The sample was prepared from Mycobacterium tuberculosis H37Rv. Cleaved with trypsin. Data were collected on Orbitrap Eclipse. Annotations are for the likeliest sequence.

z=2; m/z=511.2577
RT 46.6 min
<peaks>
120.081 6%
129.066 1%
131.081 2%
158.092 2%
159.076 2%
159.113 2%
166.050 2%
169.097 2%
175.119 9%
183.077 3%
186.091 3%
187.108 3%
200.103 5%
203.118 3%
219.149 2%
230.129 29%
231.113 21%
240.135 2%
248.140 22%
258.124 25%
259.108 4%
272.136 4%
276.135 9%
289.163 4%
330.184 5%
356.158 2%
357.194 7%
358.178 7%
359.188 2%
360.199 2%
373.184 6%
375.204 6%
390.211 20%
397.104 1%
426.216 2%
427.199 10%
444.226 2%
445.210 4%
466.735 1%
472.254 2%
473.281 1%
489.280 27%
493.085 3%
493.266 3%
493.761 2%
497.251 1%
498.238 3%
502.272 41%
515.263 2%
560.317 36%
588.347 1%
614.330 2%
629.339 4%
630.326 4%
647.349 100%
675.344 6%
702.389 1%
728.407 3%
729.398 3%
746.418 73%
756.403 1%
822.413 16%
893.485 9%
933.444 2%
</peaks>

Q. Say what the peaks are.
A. imm. F = 120.081; y1-NH3+ = 158.092; y1+ = 175.119; b2-NH3+ = 183.077; b2+ = 200.103; y3+ = 360.199; y8-H2O++ = 466.735; y4+ = 473.281; y5+ = 560.317; y6+ = 675.344; y7+ = 822.413; y8-NH3+ = 933.444

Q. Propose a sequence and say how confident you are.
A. AQFDSLGQR
Estimated confidence: 99%
Further peaks fit a co-eluting peptide: QFVSAVTNR (2+), giving b2+ = 276.135; y2+ = 289.163; b3+ = 375.204; y3+ = 390.211; y4+ = 489.280; y6+ = 647.349; y7+ = 746.418; y8+ = 893.485